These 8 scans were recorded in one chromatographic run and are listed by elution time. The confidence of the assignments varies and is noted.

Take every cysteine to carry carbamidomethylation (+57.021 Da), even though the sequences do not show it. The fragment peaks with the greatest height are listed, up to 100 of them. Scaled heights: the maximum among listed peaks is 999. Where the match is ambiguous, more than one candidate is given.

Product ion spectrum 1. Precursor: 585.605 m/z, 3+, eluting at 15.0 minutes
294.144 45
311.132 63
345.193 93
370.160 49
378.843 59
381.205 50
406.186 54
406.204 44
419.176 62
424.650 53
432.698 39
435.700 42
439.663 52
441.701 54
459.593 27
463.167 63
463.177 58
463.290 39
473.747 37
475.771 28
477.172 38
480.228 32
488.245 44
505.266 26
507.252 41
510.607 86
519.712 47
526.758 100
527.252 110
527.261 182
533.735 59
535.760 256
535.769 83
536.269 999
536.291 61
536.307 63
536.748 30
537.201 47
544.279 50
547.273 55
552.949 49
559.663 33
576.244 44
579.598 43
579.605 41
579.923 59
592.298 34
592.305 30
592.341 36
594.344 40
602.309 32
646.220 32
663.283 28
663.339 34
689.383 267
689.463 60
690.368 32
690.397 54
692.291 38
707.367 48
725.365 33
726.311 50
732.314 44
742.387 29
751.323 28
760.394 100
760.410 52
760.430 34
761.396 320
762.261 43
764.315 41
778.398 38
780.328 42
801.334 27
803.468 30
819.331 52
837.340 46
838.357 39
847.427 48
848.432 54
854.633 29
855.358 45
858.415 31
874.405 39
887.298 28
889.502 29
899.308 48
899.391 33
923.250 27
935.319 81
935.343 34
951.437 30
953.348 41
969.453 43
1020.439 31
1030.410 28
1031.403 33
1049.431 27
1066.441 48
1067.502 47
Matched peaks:
689.383	y6
345.193	y6^2
935.319	b8-H2O
579.923	prec-NH3^3
424.650	b7-H2O^2
552.949	prec-H3PO4^3
1066.441	b9
707.367	y13-H3PO4^2
855.358	b8-H3PO4
579.598	prec-H2O^3
953.348	b8
463.290	y4
477.172	b8^2
592.341	y5
889.502	y8
ID: ENS(+79.97)RPDSSLPETSKK
Confidence: 45%
Alternative assignments: ENSRPDS(+79.97)SLPETSKK - 45%
The peaks do not settle the modification site.
Species: Homo sapiens
Measured neutral mass: 1753.793 Da

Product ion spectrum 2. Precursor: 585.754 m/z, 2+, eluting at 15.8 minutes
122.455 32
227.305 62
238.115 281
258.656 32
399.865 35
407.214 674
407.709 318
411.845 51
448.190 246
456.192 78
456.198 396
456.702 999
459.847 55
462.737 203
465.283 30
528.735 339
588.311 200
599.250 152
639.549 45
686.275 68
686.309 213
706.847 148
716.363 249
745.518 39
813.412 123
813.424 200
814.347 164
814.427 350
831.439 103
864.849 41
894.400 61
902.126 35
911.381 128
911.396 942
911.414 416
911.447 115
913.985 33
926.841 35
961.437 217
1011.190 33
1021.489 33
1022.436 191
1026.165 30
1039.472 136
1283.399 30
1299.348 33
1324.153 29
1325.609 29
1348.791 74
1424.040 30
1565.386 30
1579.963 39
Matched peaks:
911.396	y8
407.214	y8-H3PO4^2
456.198	y8^2
716.363	y7-H3PO4
588.311	y6-H3PO4
813.424	y8-H3PO4
1022.436	y9-NH3
814.347	y7
599.250	y5
1039.472	y9
686.275	y6
ID: MQPQSSGS(+79.97)LR
Confidence: 60%
Alternative assignments: MQPQSS(+79.97)GSLR - 35%
The peaks do not settle the modification site.
Species: Homo sapiens
Measured neutral mass: 1169.493 Da

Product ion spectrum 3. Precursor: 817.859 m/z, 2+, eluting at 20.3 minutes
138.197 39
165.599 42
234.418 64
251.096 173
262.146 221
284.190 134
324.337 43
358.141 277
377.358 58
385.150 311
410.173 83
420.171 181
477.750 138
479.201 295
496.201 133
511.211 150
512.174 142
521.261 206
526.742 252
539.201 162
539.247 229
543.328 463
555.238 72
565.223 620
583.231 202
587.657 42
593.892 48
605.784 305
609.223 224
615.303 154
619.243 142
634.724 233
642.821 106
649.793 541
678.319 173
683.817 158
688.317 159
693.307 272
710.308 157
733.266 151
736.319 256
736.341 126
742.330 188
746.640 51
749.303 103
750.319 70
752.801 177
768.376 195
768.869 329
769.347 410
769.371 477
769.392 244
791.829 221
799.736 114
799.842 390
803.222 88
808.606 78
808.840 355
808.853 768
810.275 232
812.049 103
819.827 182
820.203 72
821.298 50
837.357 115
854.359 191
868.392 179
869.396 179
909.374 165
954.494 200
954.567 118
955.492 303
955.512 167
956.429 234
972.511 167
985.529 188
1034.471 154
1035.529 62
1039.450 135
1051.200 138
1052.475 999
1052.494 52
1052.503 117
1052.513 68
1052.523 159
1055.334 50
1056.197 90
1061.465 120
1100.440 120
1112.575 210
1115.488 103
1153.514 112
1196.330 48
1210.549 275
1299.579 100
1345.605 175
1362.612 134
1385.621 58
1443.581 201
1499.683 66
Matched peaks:
1052.475	y10
808.853	prec-H2O^2
565.223	b6-H2O
769.371	prec-H3PO4^2+i
543.328	y5
768.869	prec-H3PO4^2
605.784	y12^2
1210.549	y12
693.307	y6-NH3
736.319	y15^2
526.742	y10^2
262.146	y2
1112.575	y12-H3PO4
583.231	b6
954.494	y10-H3PO4
854.359	b9
868.392	y8
869.396	y8+i
1034.471	y10-H2O
477.750	y10-H3PO4^2
1362.612	b15-H3PO4
1153.514	y11
749.303	b8-H2O
555.238	a6
ID: YSSSGTPSSAS(+79.97)PALSR
Confidence: 90%
Alternative assignments: YSSSGTPSS(+79.97)ASPALSR - 10%
The peaks do not settle the modification site.
Calculated monoisotopic mass: 1633.6985 Da
Species: Homo sapiens
Measured neutral mass: 1633.703 Da

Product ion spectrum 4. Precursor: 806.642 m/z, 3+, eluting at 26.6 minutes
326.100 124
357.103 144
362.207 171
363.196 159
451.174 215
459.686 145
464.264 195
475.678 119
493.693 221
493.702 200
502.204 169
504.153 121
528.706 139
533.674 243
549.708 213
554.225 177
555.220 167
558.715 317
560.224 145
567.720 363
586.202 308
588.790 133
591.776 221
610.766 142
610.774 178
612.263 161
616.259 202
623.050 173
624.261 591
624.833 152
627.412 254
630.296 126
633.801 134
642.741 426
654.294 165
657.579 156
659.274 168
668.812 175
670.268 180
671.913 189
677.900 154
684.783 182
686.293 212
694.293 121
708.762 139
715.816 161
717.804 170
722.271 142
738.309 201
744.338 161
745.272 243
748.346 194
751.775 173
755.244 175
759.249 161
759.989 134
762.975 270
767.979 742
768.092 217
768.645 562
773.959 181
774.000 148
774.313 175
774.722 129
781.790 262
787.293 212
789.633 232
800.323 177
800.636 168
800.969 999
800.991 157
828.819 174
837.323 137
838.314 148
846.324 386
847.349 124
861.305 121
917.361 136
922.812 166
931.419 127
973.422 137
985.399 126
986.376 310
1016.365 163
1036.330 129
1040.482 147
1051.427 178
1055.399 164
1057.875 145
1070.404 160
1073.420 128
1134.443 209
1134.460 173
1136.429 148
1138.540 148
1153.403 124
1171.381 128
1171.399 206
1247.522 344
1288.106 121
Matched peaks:
800.969	prec-NH3^3
624.261	b11^2
642.741	y12^2
846.324	y8
567.720	b10^2
1247.522	b11
558.715	b10-H2O^2
986.376	b9-NH3
586.202	y11^2
533.674	y10-H2O^2
745.272	y7
493.693	b9-NH3^2
1134.443	b10
1171.399	y11
748.346	y8-H3PO4
828.819	b15-NH3^2
751.775	y14^2
362.207	y4
502.204	b9^2
659.274	b12-NH3^2
800.636	prec-H2O^3
1016.365	y19^2
612.263	b5-NH3
837.323	b15^2
917.361	y9
1073.420	y11-H3PO4
985.399	b9-H2O
1153.403	y11-H2O
ID: RDDIEDGDSMISS(+79.97)ATS(+79.97)DTGSAK
Confidence: 40%
Alternative assignments: RDDIEDGDSMISS(+79.97)ATSDT(+79.97)GSAK - 20%; RDDIEDGDSMISS(+79.97)ATSDTGS(+79.97)AK - 10%; RDDIEDGDSMIS(+79.97)SATS(+79.97)DTGSAK - 5%; none of these - 25%
The peaks do not settle the modification site.
Measured neutral mass: 2416.904 Da

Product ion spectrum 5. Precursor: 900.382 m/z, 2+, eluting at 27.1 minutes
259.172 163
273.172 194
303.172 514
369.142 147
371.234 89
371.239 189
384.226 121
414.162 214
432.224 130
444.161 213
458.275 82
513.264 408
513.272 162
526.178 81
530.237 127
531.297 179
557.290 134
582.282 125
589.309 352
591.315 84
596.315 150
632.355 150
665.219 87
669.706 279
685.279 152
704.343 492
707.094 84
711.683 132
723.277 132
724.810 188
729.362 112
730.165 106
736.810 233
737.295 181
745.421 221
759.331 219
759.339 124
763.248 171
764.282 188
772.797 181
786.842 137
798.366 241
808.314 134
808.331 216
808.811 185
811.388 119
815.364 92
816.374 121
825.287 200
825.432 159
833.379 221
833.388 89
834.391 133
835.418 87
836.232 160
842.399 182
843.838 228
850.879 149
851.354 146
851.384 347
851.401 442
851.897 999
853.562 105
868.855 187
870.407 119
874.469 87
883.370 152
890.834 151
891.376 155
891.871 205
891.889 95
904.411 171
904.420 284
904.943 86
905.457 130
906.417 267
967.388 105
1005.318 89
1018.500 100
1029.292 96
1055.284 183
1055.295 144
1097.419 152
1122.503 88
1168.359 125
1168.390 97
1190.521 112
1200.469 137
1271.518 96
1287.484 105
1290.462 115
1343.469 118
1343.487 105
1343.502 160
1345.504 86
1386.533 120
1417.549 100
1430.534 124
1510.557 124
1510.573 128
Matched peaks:
704.343	y6
513.264	b5
589.309	y5
851.384	prec-H3PO4^2
904.420	y8
798.366	b8-H3PO4
843.838	y15^2
833.379	y7
759.331	y14-H3PO4^2
891.871	prec-NH3^2
371.239	y3
764.282	y13-NH3^2
808.811	y14^2+i
772.797	y13^2
891.376	prec-H2O^2
1200.469	y10
808.314	y14^2
1510.573	b14-H2O
582.282	b6-H2O
384.226	b4
967.388	b9
1287.484	y11
815.364	y7-H2O
458.275	y4
ID: LAAQESS(+79.97)EAEDMSVPR
Confidence: 80%
Alternative assignments: LAAQES(+79.97)SEAEDMSVPR - 15%
The peaks do not settle the modification site.
Species: Homo sapiens
Measured neutral mass: 1798.749 Da

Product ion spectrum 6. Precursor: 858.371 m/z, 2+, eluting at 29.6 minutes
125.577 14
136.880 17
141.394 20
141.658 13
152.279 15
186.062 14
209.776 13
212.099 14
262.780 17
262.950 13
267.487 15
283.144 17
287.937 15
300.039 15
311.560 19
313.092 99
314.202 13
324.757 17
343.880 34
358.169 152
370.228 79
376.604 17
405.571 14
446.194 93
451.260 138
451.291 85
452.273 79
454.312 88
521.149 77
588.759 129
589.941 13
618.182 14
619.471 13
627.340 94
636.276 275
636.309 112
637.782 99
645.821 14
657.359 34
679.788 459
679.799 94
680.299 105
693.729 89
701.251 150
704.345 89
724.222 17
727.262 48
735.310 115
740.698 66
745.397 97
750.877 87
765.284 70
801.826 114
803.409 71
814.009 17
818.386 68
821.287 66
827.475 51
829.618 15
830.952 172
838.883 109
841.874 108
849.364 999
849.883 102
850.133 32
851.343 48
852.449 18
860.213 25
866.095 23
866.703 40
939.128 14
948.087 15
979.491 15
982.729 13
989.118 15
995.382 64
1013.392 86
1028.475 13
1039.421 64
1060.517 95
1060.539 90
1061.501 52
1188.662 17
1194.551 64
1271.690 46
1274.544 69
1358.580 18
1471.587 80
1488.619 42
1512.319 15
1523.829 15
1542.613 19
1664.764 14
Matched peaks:
849.364	prec-H2O^2
679.788	y10^2
636.276	y9^2
451.260	y3
735.310	y11-H2O^2
1013.392	b8
821.287	int(PY(+79.97)EVHD)
995.382	b8-H2O
1358.580	y10
ID: EVESPY(+79.97)EVHDYIR
Confidence: 65%
Alternative assignments: none of these - 35%
Measured neutral mass: 1714.727 Da

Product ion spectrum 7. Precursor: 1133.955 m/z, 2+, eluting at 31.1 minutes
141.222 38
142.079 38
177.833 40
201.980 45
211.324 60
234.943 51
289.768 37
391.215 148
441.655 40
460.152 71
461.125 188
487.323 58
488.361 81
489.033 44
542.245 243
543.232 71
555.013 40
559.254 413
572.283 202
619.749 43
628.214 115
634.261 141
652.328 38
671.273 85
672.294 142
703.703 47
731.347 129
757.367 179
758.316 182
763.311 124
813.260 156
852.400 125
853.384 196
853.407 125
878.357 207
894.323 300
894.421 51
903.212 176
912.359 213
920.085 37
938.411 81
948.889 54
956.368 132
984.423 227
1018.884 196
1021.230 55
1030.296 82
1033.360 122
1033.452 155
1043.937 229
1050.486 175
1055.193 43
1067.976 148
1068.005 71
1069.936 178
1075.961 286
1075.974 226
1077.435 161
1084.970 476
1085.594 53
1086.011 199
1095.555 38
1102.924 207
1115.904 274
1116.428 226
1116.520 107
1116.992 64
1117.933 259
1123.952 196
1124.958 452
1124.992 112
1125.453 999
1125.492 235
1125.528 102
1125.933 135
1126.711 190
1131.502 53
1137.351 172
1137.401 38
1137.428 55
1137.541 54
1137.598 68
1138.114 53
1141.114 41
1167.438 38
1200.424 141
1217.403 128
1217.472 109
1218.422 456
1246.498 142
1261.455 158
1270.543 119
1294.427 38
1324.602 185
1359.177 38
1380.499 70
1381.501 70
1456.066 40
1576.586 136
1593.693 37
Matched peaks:
1125.453	prec-NH3^2
1084.970	prec-H3PO4^2
1124.958	prec-H2O^2
559.254	b5
912.359	y15^2
1069.936	y18^2
1050.486	b9
1033.452	b9-NH3
634.261	y5
1217.403	y10
763.311	y6
1380.499	y11
1381.501	y11+i
ID: QPFADQSLYTADS(+79.97)ENEEDK
Confidence: 50%
Alternative assignments: QPFADQSLYT(+79.97)ADSENEEDK - 25%; QPFADQSLY(+79.97)TADSENEEDK - 5%; none of these - 20%
The peaks do not settle the modification site.
Species: Homo sapiens
Measured neutral mass: 2265.895 Da

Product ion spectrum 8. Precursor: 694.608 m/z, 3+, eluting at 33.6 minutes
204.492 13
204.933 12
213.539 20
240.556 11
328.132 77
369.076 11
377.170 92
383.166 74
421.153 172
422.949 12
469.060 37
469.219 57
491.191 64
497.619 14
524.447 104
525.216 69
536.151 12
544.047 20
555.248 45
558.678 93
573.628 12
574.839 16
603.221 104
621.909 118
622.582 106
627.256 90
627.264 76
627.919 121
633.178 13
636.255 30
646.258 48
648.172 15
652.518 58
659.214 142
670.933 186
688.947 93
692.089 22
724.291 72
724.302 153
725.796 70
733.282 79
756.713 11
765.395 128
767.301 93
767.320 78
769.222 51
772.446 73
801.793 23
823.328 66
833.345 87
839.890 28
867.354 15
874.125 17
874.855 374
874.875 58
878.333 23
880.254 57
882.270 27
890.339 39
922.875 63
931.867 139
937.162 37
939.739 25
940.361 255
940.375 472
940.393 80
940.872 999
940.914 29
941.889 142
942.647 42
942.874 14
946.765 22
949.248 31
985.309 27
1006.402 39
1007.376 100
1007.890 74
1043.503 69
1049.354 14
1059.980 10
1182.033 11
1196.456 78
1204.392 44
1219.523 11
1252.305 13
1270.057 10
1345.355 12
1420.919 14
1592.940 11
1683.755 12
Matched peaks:
940.872	y15^2+i
940.375	y15^2
874.855	y14^2
670.933	y16^3
421.153	b4
659.214	b11^2
931.867	y15-NH3^2
765.395	y6
688.947	prec-NH3^3
767.301	y12^2
636.255	b6
ID: AMMSQSGHEY(+79.97)DPINYMK
Confidence: 90%
Calculated monoisotopic mass: 2080.8094 Da
Species: Homo sapiens
Measured neutral mass: 2080.802 Da

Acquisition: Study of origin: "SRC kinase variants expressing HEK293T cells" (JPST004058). Organism of origin: Homo sapiens. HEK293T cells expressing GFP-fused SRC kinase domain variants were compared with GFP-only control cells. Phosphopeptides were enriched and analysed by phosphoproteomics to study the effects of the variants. Sample conditions: strain: HEK293T; material: cell lysate; extract: TiO2 phosphopeptide enrichment. Peptides were produced with trypsin as the protease.